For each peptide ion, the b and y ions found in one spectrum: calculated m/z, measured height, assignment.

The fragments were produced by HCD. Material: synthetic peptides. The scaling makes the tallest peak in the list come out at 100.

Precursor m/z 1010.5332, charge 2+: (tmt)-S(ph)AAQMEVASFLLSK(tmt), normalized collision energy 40
376.276 65 y1
397.169 37 b1
463.308 100 y2
468.206 8 b2
539.243 20 b3
576.392 58 y3
667.301 22 b4
689.476 39 y4
798.342 9 b5
836.544 20 y5
923.576 36 y6
927.384 15 b6
994.613 37 y7
1026.453 6 b7
1093.682 18 y8
1097.490 4 b8
1222.724 12 y9
1353.765 10 y10
1481.823 4 y11
1552.861 3 y12
1623.898 2 y13

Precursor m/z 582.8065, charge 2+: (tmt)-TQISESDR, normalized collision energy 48
175.119 100 y1
290.146 3 y2
331.218 27 b1
377.178 25 y3
459.276 57 b2
506.221 4 y4
572.361 20 b3
593.253 8 y5
659.393 11 b4
706.337 5 y6
788.435 6 b5
834.395 4 y7
990.494 7 b7

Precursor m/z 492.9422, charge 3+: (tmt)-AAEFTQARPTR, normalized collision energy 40
175.119 44 y1
187.113 2 y3++
265.164 1 y4++
276.167 3 y2
300.682 3 y5++
301.207 15 b1
364.712 3 y6++
372.244 33 b2
373.219 41 y3
415.236 3 y7++
488.770 16 y8++
501.287 100 b3
552.804 5 b8++
553.291 7 y9++
588.810 13 y10++
600.358 2 y5
648.355 35 b4
651.854 8 b10++
728.416 2 y6
749.403 11 b5
829.464 3 y7
877.462 4 b6
948.499 3 b7
976.532 3 y8
1105.575 1 y9